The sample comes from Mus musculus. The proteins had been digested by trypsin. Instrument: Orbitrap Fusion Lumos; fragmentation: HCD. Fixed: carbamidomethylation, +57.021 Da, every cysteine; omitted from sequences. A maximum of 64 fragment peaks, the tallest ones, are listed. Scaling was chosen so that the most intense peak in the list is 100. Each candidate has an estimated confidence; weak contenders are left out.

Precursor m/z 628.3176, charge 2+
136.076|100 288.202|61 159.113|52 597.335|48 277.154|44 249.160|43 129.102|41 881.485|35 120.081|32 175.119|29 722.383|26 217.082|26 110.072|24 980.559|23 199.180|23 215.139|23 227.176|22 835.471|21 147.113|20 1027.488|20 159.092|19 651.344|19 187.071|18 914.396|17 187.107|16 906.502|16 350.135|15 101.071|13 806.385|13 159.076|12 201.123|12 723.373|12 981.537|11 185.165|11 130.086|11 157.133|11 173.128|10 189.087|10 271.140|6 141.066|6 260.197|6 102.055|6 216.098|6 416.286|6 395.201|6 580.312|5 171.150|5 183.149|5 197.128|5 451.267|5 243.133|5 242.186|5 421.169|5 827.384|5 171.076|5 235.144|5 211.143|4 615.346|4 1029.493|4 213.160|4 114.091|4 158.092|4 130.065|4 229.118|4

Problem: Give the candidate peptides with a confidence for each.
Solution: GEYALAAELYR
Confidence in the match: high, 99%

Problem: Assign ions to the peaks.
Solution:
102.055,immonium E
136.076,immonium Y
158.092,y1-NH3+
159.076,a2+
175.119,y1+
187.071,b2+
350.135,b3+
421.169,b4+
451.267,y3+
580.312,y4+
651.344,y5+
722.383,y6+
835.471,y7+
906.502,y8+

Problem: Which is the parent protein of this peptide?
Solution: E3 ubiquitin-protein ligase SHPRH (Shprh, Q7TPQ3), residues 1029 to 1039.

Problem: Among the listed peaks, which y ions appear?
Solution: y1, y3, y4, y5, y6, y7 and y8.